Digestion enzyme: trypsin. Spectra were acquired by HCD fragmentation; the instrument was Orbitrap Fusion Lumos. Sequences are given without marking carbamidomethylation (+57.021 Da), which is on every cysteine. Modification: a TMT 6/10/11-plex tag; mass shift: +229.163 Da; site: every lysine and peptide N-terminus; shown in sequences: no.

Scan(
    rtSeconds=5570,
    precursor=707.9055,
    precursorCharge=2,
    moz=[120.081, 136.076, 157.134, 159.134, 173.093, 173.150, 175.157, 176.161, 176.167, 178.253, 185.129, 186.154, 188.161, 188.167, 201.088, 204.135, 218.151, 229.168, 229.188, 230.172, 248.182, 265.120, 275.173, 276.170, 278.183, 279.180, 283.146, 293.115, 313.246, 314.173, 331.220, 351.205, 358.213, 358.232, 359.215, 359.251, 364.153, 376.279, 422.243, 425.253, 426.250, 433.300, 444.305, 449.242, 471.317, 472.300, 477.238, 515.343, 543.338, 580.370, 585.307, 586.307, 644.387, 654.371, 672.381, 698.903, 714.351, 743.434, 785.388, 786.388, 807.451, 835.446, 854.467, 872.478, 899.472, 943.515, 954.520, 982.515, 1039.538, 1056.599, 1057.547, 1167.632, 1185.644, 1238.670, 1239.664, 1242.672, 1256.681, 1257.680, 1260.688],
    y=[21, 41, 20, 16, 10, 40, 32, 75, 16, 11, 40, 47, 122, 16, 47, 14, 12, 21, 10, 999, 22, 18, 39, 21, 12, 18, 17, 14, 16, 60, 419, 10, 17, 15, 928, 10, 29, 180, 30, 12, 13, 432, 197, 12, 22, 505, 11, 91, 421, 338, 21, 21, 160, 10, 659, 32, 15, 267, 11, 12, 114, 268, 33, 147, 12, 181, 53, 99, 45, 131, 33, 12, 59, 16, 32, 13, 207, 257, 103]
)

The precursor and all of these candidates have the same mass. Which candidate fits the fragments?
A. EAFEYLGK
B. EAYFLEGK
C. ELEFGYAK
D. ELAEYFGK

D.

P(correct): 99%
Fragment annotation: 376.28 [y1]; 433.30 [y2]; 580.37 [y3]; 743.43 [y4]; 872.48 [y5]; 943.52 [y6]; 1056.60 [y7]; 359.22 [b1]; 472.30 [b2]; 543.34 [b3]; 672.38 [b4]; 835.45 [b5]; 982.52 [b6]; 1039.54 [b7]; 359.25 [y1-17]; 854.47 [y5-18]; 654.37 [b4-18]; 331.22 [a1]; 444.31 [a2]; 515.34 [a3]; 644.39 [a4]; 807.45 [a5]; 954.52 [a6]; 698.90 [prec-18^2+]; 157.13 [internal LA-28]; 173.09 [internal AE-28]; 185.13 [internal LA]; 201.09 [internal AE]; 265.12 [internal EY-28]; 293.12 [internal EY]; 314.17 [internal LAE]; 364.15 [internal AEY]; 477.24 [internal LAEY]; 120.08 [Imm-F]; 136.08 [Imm-Y]; 230.17 [intact tag]